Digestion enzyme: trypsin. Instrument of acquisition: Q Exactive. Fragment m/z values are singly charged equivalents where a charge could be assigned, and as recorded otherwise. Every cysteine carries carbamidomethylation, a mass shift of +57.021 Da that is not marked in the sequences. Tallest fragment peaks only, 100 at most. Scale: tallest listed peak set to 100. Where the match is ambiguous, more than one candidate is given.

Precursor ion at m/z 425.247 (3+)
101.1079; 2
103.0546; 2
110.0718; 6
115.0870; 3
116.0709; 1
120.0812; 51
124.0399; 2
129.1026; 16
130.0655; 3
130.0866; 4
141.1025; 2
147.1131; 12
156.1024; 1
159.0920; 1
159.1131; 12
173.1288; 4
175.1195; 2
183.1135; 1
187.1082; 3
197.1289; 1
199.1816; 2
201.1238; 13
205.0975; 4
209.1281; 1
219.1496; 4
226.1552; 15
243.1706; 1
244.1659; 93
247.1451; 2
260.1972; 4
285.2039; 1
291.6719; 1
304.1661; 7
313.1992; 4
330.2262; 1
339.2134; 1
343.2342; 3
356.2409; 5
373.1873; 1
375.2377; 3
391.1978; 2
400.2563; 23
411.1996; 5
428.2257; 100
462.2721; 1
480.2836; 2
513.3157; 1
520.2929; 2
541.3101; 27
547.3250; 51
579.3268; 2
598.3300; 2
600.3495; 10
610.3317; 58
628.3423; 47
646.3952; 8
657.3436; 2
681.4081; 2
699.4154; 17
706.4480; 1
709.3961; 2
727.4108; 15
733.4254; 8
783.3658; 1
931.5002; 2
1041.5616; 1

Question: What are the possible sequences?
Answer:
- RGVDISVFGVPK (99%)

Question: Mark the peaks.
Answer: Imm-K at 101.1079 | Imm-F at 120.0812 | y1-18 at 129.1026 | y1-17 at 130.0866 | y1 at 147.1131 | int(SV-28) at 159.1131 | int(IS-28) at 173.1288 | int(IS-18) at 183.1135 | int(SV) at 187.1082 | int(VP) at 197.1289 | int(IS) at 201.1238 | int(FG) at 205.0975 | int(VF-28) at 219.1496 | y2-18 at 226.1552 | y2 at 244.1659 | int(VF) at 247.1451 | a3 at 285.2039 | int(VFG) at 304.1661 | b3 at 313.1992 | y3 at 343.2342 | int(SVFG) at 391.1978 | y4 at 400.2563 | b4-17 at 411.1996 | b4 at 428.2257 | a5 at 513.3157 | b5 at 541.3101 | y5 at 547.3250 | a6 at 600.3495 | b6-18 at 610.3317 | b6 at 628.3423 | y6 at 646.3952 | a7 at 699.4154 | b7-18 at 709.3961 | b7 at 727.4108 | y7 at 733.4254 | b9 at 931.5002

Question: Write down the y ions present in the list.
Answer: y1, y2, y3, y4, y5, y6 and y7.